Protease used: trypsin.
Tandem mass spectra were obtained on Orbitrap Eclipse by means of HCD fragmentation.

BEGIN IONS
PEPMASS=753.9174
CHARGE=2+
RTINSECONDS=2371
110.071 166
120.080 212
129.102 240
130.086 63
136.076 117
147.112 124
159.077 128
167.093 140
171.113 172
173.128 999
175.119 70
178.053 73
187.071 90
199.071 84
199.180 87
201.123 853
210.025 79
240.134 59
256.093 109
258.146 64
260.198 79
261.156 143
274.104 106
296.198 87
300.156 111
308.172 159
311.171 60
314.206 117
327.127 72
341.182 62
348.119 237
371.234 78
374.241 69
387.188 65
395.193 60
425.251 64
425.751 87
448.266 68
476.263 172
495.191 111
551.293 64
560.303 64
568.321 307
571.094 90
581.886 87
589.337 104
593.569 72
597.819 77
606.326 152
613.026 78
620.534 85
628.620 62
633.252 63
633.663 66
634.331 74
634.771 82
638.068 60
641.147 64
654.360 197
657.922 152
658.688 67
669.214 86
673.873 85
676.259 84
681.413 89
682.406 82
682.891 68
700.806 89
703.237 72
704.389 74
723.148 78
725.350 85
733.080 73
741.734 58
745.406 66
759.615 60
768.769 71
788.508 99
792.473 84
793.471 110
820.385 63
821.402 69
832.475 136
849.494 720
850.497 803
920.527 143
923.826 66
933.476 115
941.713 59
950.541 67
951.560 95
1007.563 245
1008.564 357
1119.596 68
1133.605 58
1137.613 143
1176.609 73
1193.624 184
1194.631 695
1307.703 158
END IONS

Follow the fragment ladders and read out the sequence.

Since the precursor at m/z 753.9174 has charge 2+, its neutral mass is 1505.820 Da.

Series: y; read from: C-terminus; start: water plus a proton (19.018):
y1 147.112: +128.094 = K
y2 261.156: +114.044 = N
y3 374.241: +113.085 = L/I
y4 568.321: +194.080 = H(+57.02)
y5 681.413: +113.092 = L/I
y7 849.494: +168.081 = a gap that fits A + P (order open)
y8 920.527: +71.033 = A
y9 1007.563: +87.036 = S
y? 1193.624: +186.061 = a gap that fits W, or A + D, or E + G (order open)
Beyond the last y ion, up to the whole peptide (MH+): 313.20 = a gap of unknown composition

b ions read from the N-terminal end; the starting point is a proton (1.007):
b2 201.123: +200.116 = a gap that fits L/I + S, or T + V (order open)
b3 314.206: +113.083 = L/I
b4 371.234: +57.028 = G
b? 1133.605: +762.371 = a gap of unknown composition
Remaining mass between the last b ion and MH+ - H2O: 355.21 = a gap of unknown composition

b 371.234 plus y 1007.563 differs from the neutral mass plus two protons by 129.04 = E

From these steps alone: <gap 200.116>LGESA<gap 168.081>LH(cam)LNK. Read L as L or I.

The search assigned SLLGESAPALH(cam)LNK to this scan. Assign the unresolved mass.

SL weighs 200.116, for the gap of 200.116.
PA weighs 168.090, for the gap of 168.081.
Calculated mass 1505.820 Da; observed 1505.820 Da.

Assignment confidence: probable
Identified fragments:
110.07,imm H
129.10,y1-H2O
130.09,y1-NH3
147.11,y1
173.13,a2
201.12,b2
240.13,int APA
256.09,int GES-H2O
261.16,y2
274.10,int GES
296.20,b3-H2O
300.16,int LGE
314.21,b3
371.23,b4
374.24,y3
387.19,int LGES
425.25,y7^2+
476.26,int PALH(cam)
551.29,y4-NH3
560.30,y10-NH3^2+
568.32,y4
681.41,y5
745.41,precursor-NH3^2+
832.48,y7-NH3
849.49,y7
920.53,y8
1007.56,y9
1119.60,y10-NH3
1133.61,b11
1176.61,y11-NH3
1193.62,y11